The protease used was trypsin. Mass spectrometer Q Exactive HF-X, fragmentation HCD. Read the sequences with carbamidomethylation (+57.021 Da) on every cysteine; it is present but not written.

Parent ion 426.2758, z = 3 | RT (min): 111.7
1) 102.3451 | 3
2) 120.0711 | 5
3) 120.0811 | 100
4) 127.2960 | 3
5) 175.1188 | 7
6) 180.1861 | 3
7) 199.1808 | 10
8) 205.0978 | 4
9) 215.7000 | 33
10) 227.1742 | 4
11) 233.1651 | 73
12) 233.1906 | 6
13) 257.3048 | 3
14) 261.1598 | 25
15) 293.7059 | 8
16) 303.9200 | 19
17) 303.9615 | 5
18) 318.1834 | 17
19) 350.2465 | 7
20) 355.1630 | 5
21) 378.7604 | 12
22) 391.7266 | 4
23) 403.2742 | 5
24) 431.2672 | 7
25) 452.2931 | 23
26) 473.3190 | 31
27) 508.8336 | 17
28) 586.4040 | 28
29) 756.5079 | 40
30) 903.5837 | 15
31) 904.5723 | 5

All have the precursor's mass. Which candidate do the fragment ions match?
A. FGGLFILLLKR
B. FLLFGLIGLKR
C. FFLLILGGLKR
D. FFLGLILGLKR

B fits best.

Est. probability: 99%
Ions assigned: 120.0811 imm F, 233.1651 a2, 756.5079 y7, 473.3190 y4, 586.4040 y5, 261.1598 b2, 452.2931 y8^2, 508.8336 y9^2, 318.1834 internal LFG, 903.5837 y8, 378.7604 y7^2, 199.1808 internal LL-28, 293.7059 y5^2, 431.2672 internal LLFG, 350.2465 y6^2, 175.1188 y1, 227.1742 internal LL, 205.0978 internal FG